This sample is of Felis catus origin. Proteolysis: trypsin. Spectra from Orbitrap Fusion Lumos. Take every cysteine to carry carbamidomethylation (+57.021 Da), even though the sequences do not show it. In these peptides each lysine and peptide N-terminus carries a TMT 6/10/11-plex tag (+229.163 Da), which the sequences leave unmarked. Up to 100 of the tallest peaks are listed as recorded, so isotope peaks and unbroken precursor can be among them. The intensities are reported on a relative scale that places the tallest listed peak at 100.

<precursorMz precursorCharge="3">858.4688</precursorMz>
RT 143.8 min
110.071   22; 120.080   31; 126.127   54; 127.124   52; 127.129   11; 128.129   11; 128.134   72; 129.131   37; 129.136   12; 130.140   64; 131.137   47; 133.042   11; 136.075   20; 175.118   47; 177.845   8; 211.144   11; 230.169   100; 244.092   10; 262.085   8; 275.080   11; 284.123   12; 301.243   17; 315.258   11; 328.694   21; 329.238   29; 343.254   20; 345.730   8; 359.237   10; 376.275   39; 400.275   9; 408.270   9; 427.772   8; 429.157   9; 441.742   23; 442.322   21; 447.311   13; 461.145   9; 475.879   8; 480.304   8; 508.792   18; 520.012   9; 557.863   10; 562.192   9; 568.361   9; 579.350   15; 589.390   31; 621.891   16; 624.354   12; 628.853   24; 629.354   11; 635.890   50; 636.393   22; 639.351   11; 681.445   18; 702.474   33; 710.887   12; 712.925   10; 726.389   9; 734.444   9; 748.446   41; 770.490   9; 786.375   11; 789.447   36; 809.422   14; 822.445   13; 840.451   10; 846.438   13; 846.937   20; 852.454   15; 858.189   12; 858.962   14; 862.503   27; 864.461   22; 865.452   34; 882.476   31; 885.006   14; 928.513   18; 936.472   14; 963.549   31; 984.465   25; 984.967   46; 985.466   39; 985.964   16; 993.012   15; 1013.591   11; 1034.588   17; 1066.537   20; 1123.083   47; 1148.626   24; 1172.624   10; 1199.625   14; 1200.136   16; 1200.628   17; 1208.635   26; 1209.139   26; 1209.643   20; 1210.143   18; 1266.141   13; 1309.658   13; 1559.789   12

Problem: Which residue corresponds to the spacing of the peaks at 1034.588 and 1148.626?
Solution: A gap of 114.038 fits asparagine (N), residue mass 114.043.

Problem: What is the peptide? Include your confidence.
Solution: VLFICTANVTETIPEPLRDR
Probability: 0.99
Other contenders: -

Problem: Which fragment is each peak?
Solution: 120.080 [immonium F] | 126.127 [tag reporter] | 127.124 [tag reporter] | 127.129 [tag reporter] | 128.129 [tag reporter] | 128.134 [tag reporter] | 129.131 [tag reporter] | 129.136 [tag reporter] | 130.140 [tag reporter] | 131.137 [tag reporter] | 133.042 [immonium C(cam)] | 175.118 [y1] | 230.169 [intact tag] | 301.243 [a1] | 328.694 [y5++] | 329.238 [b1] | 441.742 [y7++] | 442.322 [b2] | 589.390 [b3] | 639.351 [y5-NH3] | 702.474 [b4] | 862.503 [b5] | 864.461 [y7-H2O] | 865.452 [y7-NH3] | 882.476 [y7] | 936.472 [y16++] | 963.549 [b6] | 993.012 [y17++] | 1034.588 [b7] | 1066.537 [y18++] | 1123.083 [y19++] | 1148.626 [b8]

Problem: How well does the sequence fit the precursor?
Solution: The calculated m/z comes out at 858.4701, for an error of -1.6 ppm.

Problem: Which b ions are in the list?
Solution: b1, b2, b3, b4, b5, b6, b7 and b8.

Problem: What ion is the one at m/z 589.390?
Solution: That's b3 at m/z 589.390, in other words the first 3 residues (VLF), charge 1+.

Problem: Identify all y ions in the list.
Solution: y1, y5, y7, y16, y17, y18 and y19.